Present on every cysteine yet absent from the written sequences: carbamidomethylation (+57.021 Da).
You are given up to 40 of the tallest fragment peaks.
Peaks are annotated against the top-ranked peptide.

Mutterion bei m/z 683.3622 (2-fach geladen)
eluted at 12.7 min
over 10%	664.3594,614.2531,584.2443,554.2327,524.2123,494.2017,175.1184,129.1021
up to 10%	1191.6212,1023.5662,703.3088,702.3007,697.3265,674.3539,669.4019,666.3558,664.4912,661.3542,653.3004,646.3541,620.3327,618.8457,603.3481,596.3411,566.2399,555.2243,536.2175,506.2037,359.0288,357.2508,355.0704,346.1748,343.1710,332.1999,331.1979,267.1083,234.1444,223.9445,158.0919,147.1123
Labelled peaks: y1+ +R at 175.12; y6+ at 669.40; y9+ +PQE at 1023.57; y11++ +GR at 618.85; b3+ +EGR at 343.17; b6+ +PQE at 697.33; b11+ at 1191.62; y1-NH3+ at 158.09; parent-H2O++ at 674.35
Top candidate: EGRPQEPTPAKR
Confidence: strong, 90%
Theoretical neutral mass: 1364.7161 Da; Error: -4.5 ppm; Backbone bonds with an ion: 4 of 11; Protein match: Serine/arginine repetitive matrix protein 2 (Srrm2, Q8BTI8); Residues: 2546-2557; Species: Mus musculus; Measured neutral mass: 1364.710 Da

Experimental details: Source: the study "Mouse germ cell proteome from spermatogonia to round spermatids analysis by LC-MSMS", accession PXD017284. Species: Mus musculus. Sample details: material: male germ cells; fraction: fraction 1. The proteins underwent trypsin digestion. Setup: Q Exactive HF, HCD.